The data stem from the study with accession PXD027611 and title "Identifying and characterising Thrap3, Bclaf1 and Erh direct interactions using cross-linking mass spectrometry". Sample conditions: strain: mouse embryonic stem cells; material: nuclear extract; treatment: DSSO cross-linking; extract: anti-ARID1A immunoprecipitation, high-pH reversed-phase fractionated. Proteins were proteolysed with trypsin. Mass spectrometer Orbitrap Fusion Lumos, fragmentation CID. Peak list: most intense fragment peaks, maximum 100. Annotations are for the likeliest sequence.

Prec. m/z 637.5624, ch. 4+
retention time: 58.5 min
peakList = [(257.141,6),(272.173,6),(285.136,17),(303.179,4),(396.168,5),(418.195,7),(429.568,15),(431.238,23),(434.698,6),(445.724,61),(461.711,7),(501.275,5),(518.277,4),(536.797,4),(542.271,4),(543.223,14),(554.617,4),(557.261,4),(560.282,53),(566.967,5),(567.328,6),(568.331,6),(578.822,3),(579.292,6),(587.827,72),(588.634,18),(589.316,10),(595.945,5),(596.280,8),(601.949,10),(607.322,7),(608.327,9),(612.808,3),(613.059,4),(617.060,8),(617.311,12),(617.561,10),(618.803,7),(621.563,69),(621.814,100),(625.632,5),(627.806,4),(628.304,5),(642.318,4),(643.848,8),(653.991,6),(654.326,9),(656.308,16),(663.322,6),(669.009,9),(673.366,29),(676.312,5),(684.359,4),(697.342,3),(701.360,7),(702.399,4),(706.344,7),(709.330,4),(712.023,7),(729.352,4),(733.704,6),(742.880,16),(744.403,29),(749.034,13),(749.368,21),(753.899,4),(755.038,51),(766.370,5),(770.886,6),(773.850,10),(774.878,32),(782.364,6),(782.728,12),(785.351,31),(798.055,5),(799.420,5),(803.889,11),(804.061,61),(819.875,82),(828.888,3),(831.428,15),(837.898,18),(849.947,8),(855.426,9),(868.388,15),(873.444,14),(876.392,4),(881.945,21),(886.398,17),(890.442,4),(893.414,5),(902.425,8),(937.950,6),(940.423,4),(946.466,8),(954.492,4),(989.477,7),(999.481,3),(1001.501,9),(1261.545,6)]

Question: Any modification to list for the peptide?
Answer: Yes. Mods: oxidation on M9.

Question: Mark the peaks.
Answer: y2 (303.179), y3 (431.238), y4 (560.282), y5 (673.366), y6 (744.403), y7 (873.444), y8²⁺ (501.275), y10²⁺ (643.848), y10³⁺ (429.568), y11²⁺ (701.360), y12²⁺ (774.878), y13²⁺ (831.428), y13³⁺ (554.617), y14²⁺ (881.945), y15²⁺ (946.466), y16³⁺ (669.009), y17³⁺ (712.023), y18³⁺ (755.038), y19³⁺ (804.061), b2 (285.136), b4 (543.223), b5 (656.308), b6 (785.351), b7 (886.398), b8 (999.481), b10 (1261.545), b11²⁺ (709.330), b12²⁺ (773.850), b13²⁺ (837.898), b14²⁺ (902.425), b14³⁺ (601.949), b15³⁺ (625.632), b16³⁺ (663.322), b17³⁺ (706.344), y4-H2O (542.271), y12-CH4SO²⁺ (742.880), y12-NH3²⁺ (766.370), y13-CH4SO²⁺ (799.420), y14-CH4SO²⁺ (849.947), b3-H2O (396.168), b7-H2O (868.388), b7-H2O²⁺ (434.698), b13-H2O²⁺ (828.888), b14-H2O²⁺ (893.414), a2 (257.141), p-CH4SO⁴⁺ (621.563), p-CH4SO⁴⁺ iso1 (621.814)

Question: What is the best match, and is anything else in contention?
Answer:
#1 HFEELETIM(ox)DREKEALEQQR	99%

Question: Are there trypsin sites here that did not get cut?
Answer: The sequence shows 2: after R11 and K13.

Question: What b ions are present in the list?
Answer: b2, b4, b5, b6, b7, b8, b10, b11, b12, b13, b14, b15, b16 and b17.

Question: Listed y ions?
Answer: y2, y3, y4, y5, y6, y7, y8, y10, y11, y12, y13, y14, y15, y16, y17, y18 and y19.

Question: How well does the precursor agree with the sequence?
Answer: Computed m/z 637.5591, giving +5.2 ppm error.